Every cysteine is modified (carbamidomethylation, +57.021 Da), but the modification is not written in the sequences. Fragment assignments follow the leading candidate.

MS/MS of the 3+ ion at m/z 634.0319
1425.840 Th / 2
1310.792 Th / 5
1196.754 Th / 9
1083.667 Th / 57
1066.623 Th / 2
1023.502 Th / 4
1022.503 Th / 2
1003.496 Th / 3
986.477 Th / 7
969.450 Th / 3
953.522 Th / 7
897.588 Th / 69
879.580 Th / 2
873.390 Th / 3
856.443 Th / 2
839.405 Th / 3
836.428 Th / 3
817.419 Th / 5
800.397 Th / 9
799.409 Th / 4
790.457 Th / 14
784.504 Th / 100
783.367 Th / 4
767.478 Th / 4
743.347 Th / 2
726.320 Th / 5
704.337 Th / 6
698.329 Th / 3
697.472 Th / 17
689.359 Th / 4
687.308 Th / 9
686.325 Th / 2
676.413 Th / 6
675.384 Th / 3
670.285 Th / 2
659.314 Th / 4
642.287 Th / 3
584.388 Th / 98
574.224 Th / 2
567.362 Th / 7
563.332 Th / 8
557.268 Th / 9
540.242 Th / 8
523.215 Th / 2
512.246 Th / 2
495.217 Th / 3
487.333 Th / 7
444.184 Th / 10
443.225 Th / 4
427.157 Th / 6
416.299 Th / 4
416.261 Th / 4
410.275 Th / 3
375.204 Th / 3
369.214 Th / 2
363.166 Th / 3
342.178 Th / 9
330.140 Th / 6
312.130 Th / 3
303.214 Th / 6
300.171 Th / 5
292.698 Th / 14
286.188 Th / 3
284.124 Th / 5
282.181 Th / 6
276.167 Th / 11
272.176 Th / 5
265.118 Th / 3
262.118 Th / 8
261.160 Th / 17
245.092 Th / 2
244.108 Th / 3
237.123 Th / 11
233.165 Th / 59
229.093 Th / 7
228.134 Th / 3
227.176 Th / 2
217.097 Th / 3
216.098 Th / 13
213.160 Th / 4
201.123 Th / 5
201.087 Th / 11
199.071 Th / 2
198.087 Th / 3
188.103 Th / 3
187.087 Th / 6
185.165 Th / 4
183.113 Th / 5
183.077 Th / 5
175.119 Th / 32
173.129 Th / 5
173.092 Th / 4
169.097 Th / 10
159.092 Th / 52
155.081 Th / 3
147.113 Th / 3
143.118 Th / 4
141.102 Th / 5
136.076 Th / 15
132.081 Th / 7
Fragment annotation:
m/z 175.12: y1
m/z 303.21: y2
m/z 416.30: y3
m/z 487.33: y4
m/z 584.39: y5
m/z 292.70: y5^2
m/z 697.47: y6
m/z 784.50: y7
m/z 897.59: y8
m/z 1083.67: y9
m/z 1196.75: y10
m/z 1310.79: y11
m/z 261.16: b2
m/z 375.20: b3
m/z 704.34: b6
m/z 817.42: b7
m/z 1003.50: b8
m/z 286.19: y2-17
m/z 567.36: y5-17
m/z 767.48: y7-17
m/z 879.58: y8-18
m/z 686.33: b6-18
m/z 687.31: b6-17
m/z 799.41: b7-18
m/z 800.40: b7-17
m/z 986.48: b8-17
m/z 233.17: a2
m/z 141.10: internal-PA-28
m/z 169.10: internal-PA
m/z 173.13: internal-IS-28
m/z 183.11: internal-IS-18
m/z 188.10: internal-NT-28
m/z 198.09: internal-NT-18
m/z 201.12: internal-IS
m/z 216.10: internal-NT
m/z 228.13: internal-NL
m/z 229.09: internal-NN
m/z 262.12: internal-FN
m/z 272.18: internal-LW-28
m/z 282.18: internal-LPA
m/z 300.17: internal-LW
m/z 312.13: internal-NTN-18
m/z 330.14: internal-NTN
m/z 342.18: internal-NNL
m/z 363.17: internal-FNT
m/z 369.21: internal-SLPA
m/z 410.28: internal-PAIK
m/z 443.23: internal-TNNL
m/z 444.18: internal-NTNN
m/z 159.09: Imm-W
Leading candidate: IFNTNNLWISLPAIKR - very strong, 99%
Modifications: none
Mass error: +0.4 ppm
Cleavages seen: 13 of 15
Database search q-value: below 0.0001
Source protein: UTP--glucose-1-phosphate uridylyltransferase (LOC127355046, A0A8C4E224)
Position in protein: 327-342
Species: Dicentrarchus labrax
Observed mass: 1899.074 Da

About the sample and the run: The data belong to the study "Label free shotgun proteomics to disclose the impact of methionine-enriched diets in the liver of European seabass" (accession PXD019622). The sample comes from Dicentrarchus labrax. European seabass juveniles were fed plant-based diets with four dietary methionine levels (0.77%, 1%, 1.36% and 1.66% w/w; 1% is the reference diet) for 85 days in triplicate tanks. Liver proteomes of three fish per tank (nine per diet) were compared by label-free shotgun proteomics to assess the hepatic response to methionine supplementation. Sample conditions: material: liver; time: 85 days of feeding. Digestion protease: trypsin. Instrument | Q Exactive.